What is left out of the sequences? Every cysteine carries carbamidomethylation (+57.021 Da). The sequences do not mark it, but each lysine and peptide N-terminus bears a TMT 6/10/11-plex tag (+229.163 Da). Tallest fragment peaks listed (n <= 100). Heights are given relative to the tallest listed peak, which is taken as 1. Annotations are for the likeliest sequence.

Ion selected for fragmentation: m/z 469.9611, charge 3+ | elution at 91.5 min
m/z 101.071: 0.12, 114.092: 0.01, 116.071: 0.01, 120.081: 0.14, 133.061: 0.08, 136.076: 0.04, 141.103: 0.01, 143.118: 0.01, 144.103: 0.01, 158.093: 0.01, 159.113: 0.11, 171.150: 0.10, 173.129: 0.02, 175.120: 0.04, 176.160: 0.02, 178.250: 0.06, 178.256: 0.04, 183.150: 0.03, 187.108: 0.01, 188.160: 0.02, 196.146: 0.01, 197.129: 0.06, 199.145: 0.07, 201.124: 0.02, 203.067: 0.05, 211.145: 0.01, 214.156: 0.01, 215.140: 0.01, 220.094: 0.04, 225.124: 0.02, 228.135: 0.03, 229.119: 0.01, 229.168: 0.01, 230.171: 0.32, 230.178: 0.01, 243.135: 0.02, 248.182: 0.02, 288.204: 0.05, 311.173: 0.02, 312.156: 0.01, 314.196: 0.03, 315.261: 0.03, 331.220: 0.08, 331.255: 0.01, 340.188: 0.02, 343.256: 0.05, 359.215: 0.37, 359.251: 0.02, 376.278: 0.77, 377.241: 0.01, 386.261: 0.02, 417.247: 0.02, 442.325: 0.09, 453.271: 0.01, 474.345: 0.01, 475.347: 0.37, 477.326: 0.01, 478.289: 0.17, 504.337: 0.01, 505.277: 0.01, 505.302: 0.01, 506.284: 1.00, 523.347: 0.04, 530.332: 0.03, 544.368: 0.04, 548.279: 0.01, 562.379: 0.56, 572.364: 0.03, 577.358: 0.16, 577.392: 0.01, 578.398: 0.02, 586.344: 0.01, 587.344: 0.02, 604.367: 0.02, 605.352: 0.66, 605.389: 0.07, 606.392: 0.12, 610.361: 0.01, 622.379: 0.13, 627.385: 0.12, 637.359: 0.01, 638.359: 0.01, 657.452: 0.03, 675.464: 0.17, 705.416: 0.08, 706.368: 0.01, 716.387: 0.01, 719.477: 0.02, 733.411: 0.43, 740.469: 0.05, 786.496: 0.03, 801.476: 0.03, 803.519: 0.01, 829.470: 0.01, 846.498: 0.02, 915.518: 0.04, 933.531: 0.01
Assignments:
immonium Q: 101.071
immonium F: 120.081
int SV-CO: 159.113
int LS-CO: 173.129
int SV: 187.108
int LS: 201.124
int VQ: 228.135
intact tag: 230.171
a1: 331.220
b1: 359.215
y1-NH3: 359.251
y1: 376.278
y2: 475.347
a2: 478.289
b2: 506.284
y3-H2O: 544.368
y3: 562.379
a3: 577.358
b3-H2O: 587.344
b3: 605.352
y4-H2O: 657.452
y4: 675.464
a4: 705.416
b4-NH3: 716.387
b4: 733.411
y5-NH3: 786.496
y5: 803.519
b5-NH3: 829.470
b5: 846.498
b6-H2O: 915.518
b6: 933.531
Peptide call: EFVQLSVK
ID confidence: 99%
Next best: none in contention
Formula: C60[13C]8H112N12[15N]2O17
Calculated mass: 1406.8539 Da
Error: +5.4 ppm
Protein match: Acetyl-CoA carboxylase, biotin carboxyl carrier protein (Dhaf_3508, B8FQ65)
Location: 100-107
Protein's organism: Desulfitobacterium hafniense
Measured neutral mass: 1406.861 Da
Order not shown by the fragments: none

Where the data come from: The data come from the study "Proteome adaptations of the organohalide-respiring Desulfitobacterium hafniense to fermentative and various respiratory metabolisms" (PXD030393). Organism of origin: Desulfitobacterium hafniense DCB-2. Sample details: strain: DCB-2; material: cells; extract: OFF-Gel peptide fraction; fraction: 06. The sample was digested using trypsin. The instrument was Orbitrap Fusion Lumos, and the fragmentation method was HCD.